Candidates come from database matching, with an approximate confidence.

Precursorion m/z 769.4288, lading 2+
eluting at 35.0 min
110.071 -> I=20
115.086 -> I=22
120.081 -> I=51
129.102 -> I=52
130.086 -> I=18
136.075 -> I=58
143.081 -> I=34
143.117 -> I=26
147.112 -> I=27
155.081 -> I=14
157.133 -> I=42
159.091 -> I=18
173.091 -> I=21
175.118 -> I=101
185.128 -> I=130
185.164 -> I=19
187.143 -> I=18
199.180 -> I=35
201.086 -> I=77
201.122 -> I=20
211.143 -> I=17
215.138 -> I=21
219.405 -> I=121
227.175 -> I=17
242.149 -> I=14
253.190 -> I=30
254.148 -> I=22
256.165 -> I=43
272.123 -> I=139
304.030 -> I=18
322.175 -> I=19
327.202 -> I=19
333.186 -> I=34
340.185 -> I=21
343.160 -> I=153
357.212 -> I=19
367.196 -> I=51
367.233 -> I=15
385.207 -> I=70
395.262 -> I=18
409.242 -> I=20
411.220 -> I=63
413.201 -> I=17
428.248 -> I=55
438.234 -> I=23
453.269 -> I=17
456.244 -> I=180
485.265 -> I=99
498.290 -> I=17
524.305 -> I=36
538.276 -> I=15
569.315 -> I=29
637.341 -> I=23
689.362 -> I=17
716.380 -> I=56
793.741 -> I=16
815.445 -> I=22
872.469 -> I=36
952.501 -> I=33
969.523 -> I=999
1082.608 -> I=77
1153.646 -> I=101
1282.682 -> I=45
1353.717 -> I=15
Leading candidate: none found
Precursor neutral mass: 1536.843 Da

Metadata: Ancient human dental calculus specimens were analysed to compare how the demineralisation acid (EDTA or HCl) and the protein extraction method (ultrafiltration, acetone precipitation or SP3 magnetic beads) affect recovered proteome complexity and sequence coverage. Soluble and insoluble (GuHCl) protein fractions were processed separately or pooled, with extraction blanks run alongside. Experimental condition: organism: Homo sapiens; material: ancient dental calculus; protein fraction: insoluble (GuHCl). The protein sample was treated with trypsin for digestion.